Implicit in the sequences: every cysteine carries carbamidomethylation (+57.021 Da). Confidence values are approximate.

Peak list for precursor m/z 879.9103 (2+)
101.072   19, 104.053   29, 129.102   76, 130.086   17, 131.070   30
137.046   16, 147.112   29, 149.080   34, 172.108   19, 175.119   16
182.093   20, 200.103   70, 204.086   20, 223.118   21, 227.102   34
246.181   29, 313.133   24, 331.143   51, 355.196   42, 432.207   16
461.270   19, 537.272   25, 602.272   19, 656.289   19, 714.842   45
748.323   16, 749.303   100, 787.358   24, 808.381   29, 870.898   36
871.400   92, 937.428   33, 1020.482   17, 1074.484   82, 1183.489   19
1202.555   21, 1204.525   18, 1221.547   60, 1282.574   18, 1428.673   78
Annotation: 147.112 = y1 +K, 246.181 = y2 +V, 461.270 = y4 +SQ, 808.381 = y7 +SEM, 937.428 = y8 +E, 1074.484 = y9 +H, 1428.673 = y12 +PEK, 714.842 = y12²⁺, 200.103 = b2 +QA, 331.143 = b3 +M, 129.102 = y1-H2O, 130.086 = y1-NH3, 182.093 = b2-H2O, 313.133 = b3-H2O, 748.323 = b13-H2O²⁺, 101.072 = a1, 172.108 = a2, 870.898 = precursor-H2O²⁺, 871.400 = precursor-NH3²⁺, 227.102 = internal PE, 355.196 = internal PEK, 104.053 = imm M
Putative peptide: QAMPEKHESEMSQVK 99%
Elemental formula: C72H119N21O26S2
Share of listed intensity explained: 64%
Cleavages seen: 8 of 14
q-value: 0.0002
Taxon: Homo sapiens
Residues whose order the peaks leave open: Q1-A2, P4-K6, S9-M11, S12-Q13

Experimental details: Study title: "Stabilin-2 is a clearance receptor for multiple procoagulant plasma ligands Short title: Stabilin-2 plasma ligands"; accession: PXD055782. Sample: Homo sapiens. The sample: material: cultured cells incubated with human plasma; treatment: human plasma and biotin (TurboID proximity labeling); extract: streptavidin pull-down of biotinylated proteins. The proteins had been digested by trypsin. The fragmentation method was HCD, and the measurements were made on Q Exactive.